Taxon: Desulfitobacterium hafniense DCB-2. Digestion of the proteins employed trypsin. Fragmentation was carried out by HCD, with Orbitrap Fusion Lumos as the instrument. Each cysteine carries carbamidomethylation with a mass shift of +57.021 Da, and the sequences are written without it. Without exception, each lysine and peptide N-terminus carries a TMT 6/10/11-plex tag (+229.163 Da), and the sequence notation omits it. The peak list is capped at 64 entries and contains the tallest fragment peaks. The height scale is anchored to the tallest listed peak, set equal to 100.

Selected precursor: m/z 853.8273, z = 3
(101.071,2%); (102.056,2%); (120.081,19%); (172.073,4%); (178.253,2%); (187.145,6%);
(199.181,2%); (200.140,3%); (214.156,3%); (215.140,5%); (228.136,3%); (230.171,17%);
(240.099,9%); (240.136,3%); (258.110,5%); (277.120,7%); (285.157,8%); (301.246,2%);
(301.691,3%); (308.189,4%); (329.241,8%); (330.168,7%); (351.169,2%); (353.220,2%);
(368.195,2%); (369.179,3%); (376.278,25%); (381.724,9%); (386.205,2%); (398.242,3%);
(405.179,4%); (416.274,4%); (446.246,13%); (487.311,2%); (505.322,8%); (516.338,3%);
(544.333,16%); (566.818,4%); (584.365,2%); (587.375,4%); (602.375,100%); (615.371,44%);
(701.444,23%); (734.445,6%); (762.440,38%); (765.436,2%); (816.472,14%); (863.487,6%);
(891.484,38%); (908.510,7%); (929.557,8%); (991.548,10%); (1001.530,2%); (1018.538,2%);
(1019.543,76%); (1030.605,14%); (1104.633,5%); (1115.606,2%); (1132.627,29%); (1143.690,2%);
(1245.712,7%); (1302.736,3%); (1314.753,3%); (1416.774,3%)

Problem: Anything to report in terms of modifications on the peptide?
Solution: No, none.

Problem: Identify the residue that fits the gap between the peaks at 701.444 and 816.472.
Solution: That is a gap of 115.028, so it matches aspartate (D) (residue mass 115.027).

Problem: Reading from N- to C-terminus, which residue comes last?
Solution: Lysine (K)

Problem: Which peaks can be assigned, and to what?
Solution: 376.278 -> y1+ +K | 505.322 -> y2+ +E | 602.375 -> y3+ +P | 301.691 -> y3++ | 701.444 -> y4+ +V | 816.472 -> y5+ +D | 929.557 -> y6+ +L | 1030.605 -> y7+ +T | 1143.690 -> y8+ +I | 1314.753 -> y10+ +GN | 329.241 -> b1+ +V | 416.274 -> b2+ +S | 544.333 -> b3+ +Q | 615.371 -> b4+ +A | 762.440 -> b5+ +F | 891.484 -> b6+ +E | 1019.543 -> b7+ +Q | 1132.627 -> b8+ +I | 1245.712 -> b9+ +I | 1302.736 -> b10+ +G | 1416.774 -> b11+ +N | 487.311 -> y2-H2O+ | 584.365 -> y3-H2O+ | 1001.530 -> b7-H2O+ | 1115.606 -> b8-NH3+ | 301.246 -> a1+ | 516.338 -> a3+ | 587.375 -> a4+ | 734.445 -> a5+ | 863.487 -> a6+ | 991.548 -> a7+ | 1104.633 -> a8+ | 172.073 -> GN internal | 187.145 -> IT-CO internal | 200.140 -> NI-CO internal | 215.140 -> IT internal | 228.136 -> NI internal | 240.099 -> EQ-H2O internal | 258.110 -> EQ internal | 277.120 -> FE internal | 285.157 -> IGN internal | 330.168 -> TLD internal | 386.205 -> GNIT internal | 398.242 -> IIGN internal | 405.179 -> FEQ internal | 101.071 -> Q immonium | 102.056 -> E immonium | 120.081 -> F immonium | 230.171 -> whole tag

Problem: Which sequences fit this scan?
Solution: VSQAFEQIIGNITLDVPEK
Estimated probability: 99%

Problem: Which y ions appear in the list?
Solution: y1, y2, y3, y4, y5, y6, y7, y8 and y10.

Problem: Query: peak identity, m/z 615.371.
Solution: m/z 615.371 is assigned as b4+, that is, the first 4 residues (VSQA), charge 1+.